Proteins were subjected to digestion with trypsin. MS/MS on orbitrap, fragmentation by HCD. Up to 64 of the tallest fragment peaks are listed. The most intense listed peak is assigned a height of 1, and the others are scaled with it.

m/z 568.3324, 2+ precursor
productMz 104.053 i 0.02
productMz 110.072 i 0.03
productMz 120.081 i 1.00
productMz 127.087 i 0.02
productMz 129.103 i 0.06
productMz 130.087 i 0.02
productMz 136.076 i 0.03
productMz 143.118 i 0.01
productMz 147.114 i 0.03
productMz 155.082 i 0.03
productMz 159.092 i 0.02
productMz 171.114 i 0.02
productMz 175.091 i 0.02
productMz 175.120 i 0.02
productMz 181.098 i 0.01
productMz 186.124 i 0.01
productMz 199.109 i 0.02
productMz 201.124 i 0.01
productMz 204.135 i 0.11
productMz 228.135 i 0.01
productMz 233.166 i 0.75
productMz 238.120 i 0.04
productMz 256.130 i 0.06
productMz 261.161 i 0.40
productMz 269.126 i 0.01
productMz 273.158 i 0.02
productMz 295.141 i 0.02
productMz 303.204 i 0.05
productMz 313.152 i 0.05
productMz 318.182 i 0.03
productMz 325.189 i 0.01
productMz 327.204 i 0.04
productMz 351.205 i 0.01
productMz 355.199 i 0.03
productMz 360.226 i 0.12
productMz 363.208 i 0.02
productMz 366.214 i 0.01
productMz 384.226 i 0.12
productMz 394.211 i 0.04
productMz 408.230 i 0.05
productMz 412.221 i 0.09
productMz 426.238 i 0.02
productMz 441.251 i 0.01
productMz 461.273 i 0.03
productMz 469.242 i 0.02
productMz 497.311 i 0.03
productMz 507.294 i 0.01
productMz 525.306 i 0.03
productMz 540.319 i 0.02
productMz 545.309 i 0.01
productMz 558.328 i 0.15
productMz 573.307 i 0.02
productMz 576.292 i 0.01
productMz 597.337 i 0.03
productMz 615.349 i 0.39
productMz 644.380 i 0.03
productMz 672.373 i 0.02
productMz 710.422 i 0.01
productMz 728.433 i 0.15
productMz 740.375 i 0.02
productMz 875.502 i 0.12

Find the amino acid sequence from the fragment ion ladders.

The precursor is at m/z 568.3324, its charge is 2+, and its neutral mass is 1134.650 Da.

Reading the y ions from the C-terminus, with water plus a proton (19.018) as the start:
y1 147.114: +128.096 = K
y2 204.135: +57.021 = G
y3 303.204: +99.069 = V
y4 360.226: +57.022 = G
y5 461.273: +101.047 = T
y6 558.328: +97.055 = P
y7 615.349: +57.021 = G
y8 728.433: +113.084 = L/I
y9 875.502: +147.069 = F
What is left from the last y ion to MH+: 260.16 = maybe F + L/I; order not shown

b-ion ladder, read starting at the N-terminus, from a single proton (1.007):
b2 261.161: +260.154 = maybe F + L/I; order not shown
b3 408.230: +147.069 = F

Combined: [260.154]FLGPTGVGK. These steps give only the mass of each gap. I and L are not distinguished.

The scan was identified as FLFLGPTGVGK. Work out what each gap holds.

The gap of 260.154 is FL, calculated 260.152.
Whole peptide: calculated 1134.644 Da, measured 1134.650.

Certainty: secure
Identified fragments: 120.081 -> imm(F), 233.166 -> a2, 261.161 -> b2, 615.349 -> y7, 728.433 -> y8, 558.328 -> y6, 875.502 -> y9, 360.226 -> y4, 204.135 -> y2, 412.221 -> internal-PTGVG, 256.130 -> internal-GPT, 129.103 -> y1-H2O, 313.152 -> internal-GPTG, 303.204 -> y3, 408.230 -> b3, 238.120 -> internal-GPT-H2O, 597.337 -> y7-H2O, 318.182 -> internal-FLG, 147.114 -> y1, 355.199 -> internal-PTGV, 155.082 -> internal-GP, 461.273 -> y5, 127.087 -> internal-GP-CO, 171.114 -> internal-LG, 199.109 -> internal-PT, 540.319 -> y6-H2O, 130.087 -> y1-NH3, 181.098 -> internal-PT-H2O, 186.124 -> y2-H2O, 710.422 -> y8-H2O, 143.118 -> internal-LG-CO